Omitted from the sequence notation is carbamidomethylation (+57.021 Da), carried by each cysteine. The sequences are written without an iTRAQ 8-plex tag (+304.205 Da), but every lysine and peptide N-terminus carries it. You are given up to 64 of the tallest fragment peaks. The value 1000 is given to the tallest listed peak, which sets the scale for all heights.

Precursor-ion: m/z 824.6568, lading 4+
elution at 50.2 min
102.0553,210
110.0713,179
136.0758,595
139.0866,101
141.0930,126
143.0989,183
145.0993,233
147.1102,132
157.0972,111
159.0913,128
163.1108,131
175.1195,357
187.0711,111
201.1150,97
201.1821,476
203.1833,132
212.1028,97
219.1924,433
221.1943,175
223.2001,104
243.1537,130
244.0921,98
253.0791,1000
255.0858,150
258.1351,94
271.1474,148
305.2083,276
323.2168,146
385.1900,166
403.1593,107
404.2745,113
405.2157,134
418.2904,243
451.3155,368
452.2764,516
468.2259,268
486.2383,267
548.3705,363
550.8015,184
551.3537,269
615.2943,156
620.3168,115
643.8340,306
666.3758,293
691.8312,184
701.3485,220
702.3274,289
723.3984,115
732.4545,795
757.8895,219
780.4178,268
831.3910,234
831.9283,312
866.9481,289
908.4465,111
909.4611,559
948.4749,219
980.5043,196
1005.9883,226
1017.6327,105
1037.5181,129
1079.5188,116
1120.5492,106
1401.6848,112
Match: FVDGGEAGTFDYAFIDADKTNYDR
ID confidence: 99%
Could also be: -
Modifications: only the fixed ones; Calculated monoisotopic mass: 3294.5931 Da; Intensity explained: 38%; Residues the ladder does not order: A13-F14, A17-D18, K19-D23
Peak labels:
102.0553,210 [imm E]
110.0713,179 [n/a]
136.0758,595 [imm Y]
139.0866,101 [n/a]
141.0930,126 [n/a]
143.0989,183 [n/a]
145.0993,233 [n/a]
147.1102,132 [n/a]
157.0972,111 [n/a]
159.0913,128 [n/a]
163.1108,131 [n/a]
175.1195,357 [y1]
187.0711,111 [n/a]
201.1150,97 [n/a]
201.1821,476 [n/a]
203.1833,132 [n/a]
212.1028,97 [n/a]
219.1924,433 [n/a]
221.1943,175 [n/a]
223.2001,104 [n/a]
243.1537,130 [n/a]
244.0921,98 [internal GGE]
253.0791,1000 [n/a]
255.0858,150 [n/a]
258.1351,94 [n/a]
271.1474,148 [n/a]
305.2083,276 [n/a]
323.2168,146 [n/a]
385.1900,166 [n/a]
403.1593,107 [n/a]
404.2745,113 [n/a]
405.2157,134 [n/a]
418.2904,243 [n/a]
451.3155,368 [n/a]
452.2764,516 [b1]
468.2259,268 [n/a]
486.2383,267 [n/a]
548.3705,363 [n/a]
550.8015,184 [y6^2+]
551.3537,269 [b2]
615.2943,156 [n/a]
620.3168,115 [n/a]
643.8340,306 [y8^2+]
666.3758,293 [b3]
691.8312,184 [n/a]
701.3485,220 [y9^2+]
702.3274,289 [n/a]
723.3984,115 [b4]
732.4545,795 [n/a]
757.8895,219 [y10^2+]
780.4178,268 [b5]
831.3910,234 [n/a]
831.9283,312 [n/a]
866.9481,289 [y12^2+]
908.4465,111 [n/a]
909.4611,559 [b6]
948.4749,219 [y13^2+]
980.5043,196 [b7]
1005.9883,226 [y14^2+]
1017.6327,105 [n/a]
1037.5181,129 [b8]
1079.5188,116 [y15^2+]
1120.5492,106 [b9-18]
1401.6848,112 [y9]

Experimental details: Source species: Penaeus vannamei. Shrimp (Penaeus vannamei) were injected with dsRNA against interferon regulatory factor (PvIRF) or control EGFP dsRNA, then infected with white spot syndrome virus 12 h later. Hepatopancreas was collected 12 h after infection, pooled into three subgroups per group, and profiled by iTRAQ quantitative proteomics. Sample details: material: hepatopancreas; treatment: white spot syndrome virus infection; time: 12 h post infection. For digestion, trypsin was used. Source instrument: Q Exactive HF.